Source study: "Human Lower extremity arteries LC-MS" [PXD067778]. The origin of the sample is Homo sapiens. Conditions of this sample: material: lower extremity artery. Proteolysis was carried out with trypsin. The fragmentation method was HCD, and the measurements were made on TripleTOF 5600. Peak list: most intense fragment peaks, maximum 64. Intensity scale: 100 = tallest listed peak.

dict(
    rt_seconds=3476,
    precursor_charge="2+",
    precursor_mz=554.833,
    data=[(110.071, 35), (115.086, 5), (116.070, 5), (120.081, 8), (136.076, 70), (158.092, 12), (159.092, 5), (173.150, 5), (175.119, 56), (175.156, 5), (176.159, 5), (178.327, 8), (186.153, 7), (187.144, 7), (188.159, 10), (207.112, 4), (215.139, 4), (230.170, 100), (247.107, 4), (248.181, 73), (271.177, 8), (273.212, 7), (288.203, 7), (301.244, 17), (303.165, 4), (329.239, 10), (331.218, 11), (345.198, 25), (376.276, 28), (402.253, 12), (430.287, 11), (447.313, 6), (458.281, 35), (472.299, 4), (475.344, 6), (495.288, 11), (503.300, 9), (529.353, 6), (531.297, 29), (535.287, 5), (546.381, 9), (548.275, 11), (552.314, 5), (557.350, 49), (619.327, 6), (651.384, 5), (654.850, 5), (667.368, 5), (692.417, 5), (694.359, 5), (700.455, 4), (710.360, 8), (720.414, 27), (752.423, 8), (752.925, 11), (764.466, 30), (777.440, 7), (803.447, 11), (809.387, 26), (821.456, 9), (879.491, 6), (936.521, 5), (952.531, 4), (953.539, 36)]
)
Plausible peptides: {"(+229.16)-DLVYTLR": "high"}
Modifications: a TMT 6/10/11-plex tag on the N-terminus; Elemental formula: C48[13C]4H86N11[15N]O14; Monoisotopic mass: 1107.6491 Da; Matched intensity: 49%; Cleavages seen: 6 of 6; Source protein: Titin (TTN, Q8WZ42); Species: Homo sapiens; Precursor neutral mass: 1107.651 Da; Order not fixed by the main ion series: none
Fragment assignments: 230.170 -> whole tag | 136.076 -> imm Y | 175.119 -> y1 | 557.350 -> b3 | 458.281 -> b2 | 764.466 -> y6 | 720.414 -> b4 | 345.198 -> b1 | 158.092 -> y1-NH3 | 803.447 -> b5-H2O | 430.287 -> a2 | 821.456 -> b5 | 271.177 -> y2-NH3 | 288.203 -> y2 | 529.353 -> a3 | 552.314 -> y4 | 535.287 -> y4-NH3 | 692.417 -> a4 | 651.384 -> y5